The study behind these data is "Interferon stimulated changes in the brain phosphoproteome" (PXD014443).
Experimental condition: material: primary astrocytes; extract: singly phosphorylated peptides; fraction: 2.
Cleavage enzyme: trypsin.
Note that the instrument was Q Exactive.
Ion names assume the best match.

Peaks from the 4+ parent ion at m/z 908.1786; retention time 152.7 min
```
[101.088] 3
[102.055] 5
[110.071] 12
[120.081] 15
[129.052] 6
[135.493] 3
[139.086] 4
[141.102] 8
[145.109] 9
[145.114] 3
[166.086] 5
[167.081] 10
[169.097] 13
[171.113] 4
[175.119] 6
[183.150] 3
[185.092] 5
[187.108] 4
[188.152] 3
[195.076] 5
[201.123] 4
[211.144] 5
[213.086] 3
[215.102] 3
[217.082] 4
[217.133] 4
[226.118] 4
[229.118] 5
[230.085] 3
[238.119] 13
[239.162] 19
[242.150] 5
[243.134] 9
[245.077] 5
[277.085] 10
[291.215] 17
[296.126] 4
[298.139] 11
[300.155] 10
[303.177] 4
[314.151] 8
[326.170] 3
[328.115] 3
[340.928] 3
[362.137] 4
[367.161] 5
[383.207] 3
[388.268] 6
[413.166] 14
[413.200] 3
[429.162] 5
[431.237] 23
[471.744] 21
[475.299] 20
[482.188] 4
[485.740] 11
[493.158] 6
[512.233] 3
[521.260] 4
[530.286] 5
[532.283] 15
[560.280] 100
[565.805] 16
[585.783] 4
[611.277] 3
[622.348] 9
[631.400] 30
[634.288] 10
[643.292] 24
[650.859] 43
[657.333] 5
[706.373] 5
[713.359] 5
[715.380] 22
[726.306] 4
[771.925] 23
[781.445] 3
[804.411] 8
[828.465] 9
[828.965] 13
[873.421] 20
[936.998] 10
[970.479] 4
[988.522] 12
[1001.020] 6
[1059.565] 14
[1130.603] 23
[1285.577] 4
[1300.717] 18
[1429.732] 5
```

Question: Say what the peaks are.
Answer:
ion	m/z
imm. E	102.055
imm. F	120.081
internal PA-CO	141.102
whole tag	145.109
internal PS-H2O	167.081
internal PA	169.097
internal GL	171.113
internal PS	185.092
internal DV-CO	187.108
a1	188.152
internal DL-CO	201.123
internal DV	215.102
internal TD	217.082
internal DL	229.118
internal GLA	242.150
internal LE	243.134
internal ED	245.077
internal M(ox)E	277.085
y1	291.215
internal PAE	298.139
internal LEG	300.155
b2	303.177
internal DVM(ox)	362.137
internal PAED	413.166
b3	431.237
y3	475.299
internal M(ox)ETD	493.158
internal PAEDV	512.233
y8^2	530.286
a4	532.283
b4	560.280
y9^2	565.805
y10^2	622.348
y4	631.400
y11^2	650.859
b5	657.333
y12-H2O^2	706.373
y12^2	715.380
y13^2	771.925
y14^2	828.465
y14^2 iso1	828.965
b7-H3PO4	873.421
b8-H3PO4	970.479
y7	988.522
y17^2	1001.020
y8	1059.565
y9	1130.603
b11-H3PO4	1285.577
y11	1300.717

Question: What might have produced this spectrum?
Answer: (itraq4)-ASQEPFS(ph)PAEDVM(ox)ETDLLEGLAANQDRPSK(itraq4)
Probability correct: 0.99